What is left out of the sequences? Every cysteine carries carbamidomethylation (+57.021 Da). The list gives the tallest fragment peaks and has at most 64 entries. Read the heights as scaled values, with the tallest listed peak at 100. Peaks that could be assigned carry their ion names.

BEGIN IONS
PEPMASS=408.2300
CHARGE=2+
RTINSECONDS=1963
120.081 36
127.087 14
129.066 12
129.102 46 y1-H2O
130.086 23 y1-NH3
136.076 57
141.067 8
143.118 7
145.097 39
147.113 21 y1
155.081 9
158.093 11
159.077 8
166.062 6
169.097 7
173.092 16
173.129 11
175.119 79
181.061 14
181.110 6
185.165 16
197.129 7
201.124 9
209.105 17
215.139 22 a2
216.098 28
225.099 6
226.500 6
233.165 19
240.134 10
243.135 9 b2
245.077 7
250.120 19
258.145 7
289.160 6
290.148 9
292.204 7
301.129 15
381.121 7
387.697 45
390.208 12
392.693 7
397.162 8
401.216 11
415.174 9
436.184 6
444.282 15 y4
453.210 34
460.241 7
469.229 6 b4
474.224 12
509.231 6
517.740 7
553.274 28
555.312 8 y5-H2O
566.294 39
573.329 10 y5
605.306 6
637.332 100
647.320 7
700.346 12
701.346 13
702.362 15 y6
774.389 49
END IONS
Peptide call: LEEPSLK (probable)
Formula: C36H62N8O13
Monoisotopic mass: 814.4436 Da
Neutral mass: 814.445 Da
Order not fixed by the main ion series: S5-L6

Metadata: Organism of origin: Sporothrix sp. The digestion used trypsin. For these measurements the instrument was Orbitrap Exploris 480 and fragmentation was done by HCD.